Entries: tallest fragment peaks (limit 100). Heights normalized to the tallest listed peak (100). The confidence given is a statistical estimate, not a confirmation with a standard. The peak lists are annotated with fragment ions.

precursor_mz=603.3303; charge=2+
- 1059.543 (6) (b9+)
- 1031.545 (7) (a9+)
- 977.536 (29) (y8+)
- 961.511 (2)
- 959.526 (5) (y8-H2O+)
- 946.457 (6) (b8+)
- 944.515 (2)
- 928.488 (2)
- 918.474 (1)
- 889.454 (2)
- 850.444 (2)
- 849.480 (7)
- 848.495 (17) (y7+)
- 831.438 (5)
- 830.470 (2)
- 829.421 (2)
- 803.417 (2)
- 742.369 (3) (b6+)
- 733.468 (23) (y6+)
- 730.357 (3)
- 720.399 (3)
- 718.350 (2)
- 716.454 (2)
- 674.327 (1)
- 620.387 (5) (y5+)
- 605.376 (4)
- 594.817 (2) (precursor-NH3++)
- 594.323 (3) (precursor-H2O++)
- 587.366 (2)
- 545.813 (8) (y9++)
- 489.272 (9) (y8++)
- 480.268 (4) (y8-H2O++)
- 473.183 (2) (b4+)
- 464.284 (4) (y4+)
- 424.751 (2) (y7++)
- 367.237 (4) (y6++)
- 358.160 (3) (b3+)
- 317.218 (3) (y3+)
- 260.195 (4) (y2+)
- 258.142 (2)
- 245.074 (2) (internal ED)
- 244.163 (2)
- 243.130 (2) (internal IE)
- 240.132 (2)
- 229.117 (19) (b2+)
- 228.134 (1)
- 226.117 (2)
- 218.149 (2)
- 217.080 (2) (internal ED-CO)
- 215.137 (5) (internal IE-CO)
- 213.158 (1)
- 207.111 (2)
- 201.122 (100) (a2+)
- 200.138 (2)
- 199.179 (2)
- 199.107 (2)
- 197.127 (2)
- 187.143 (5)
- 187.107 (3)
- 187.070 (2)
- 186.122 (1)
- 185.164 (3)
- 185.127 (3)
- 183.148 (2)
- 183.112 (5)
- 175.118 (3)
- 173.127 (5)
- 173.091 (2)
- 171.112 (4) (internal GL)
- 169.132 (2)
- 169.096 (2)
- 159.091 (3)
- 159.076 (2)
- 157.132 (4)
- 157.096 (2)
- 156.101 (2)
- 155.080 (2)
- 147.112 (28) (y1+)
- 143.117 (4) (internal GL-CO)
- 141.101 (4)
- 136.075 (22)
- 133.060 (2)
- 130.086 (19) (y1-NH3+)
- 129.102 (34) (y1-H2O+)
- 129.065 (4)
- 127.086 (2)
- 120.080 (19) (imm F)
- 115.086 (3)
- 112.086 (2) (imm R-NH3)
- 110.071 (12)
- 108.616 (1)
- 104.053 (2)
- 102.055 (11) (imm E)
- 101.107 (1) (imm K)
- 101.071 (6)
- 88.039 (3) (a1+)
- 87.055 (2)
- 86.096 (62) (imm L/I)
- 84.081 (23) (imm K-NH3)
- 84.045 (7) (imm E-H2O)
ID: DIEDLRFGLK
P(correct): 99%
Monoisotopic mass: 1204.6452 Da
Error: +0.7 ppm
Matched intensity: 73%
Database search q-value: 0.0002
Precursor neutral mass: 1204.646 Da

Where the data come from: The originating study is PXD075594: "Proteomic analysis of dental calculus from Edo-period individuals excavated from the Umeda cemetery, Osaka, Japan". The sample: organism: Homo sapiens; material: dental calculus (archaeological). Protein cleavage by trypsin. Fragmentation was carried out by HCD, with Q Exactive Plus as the instrument.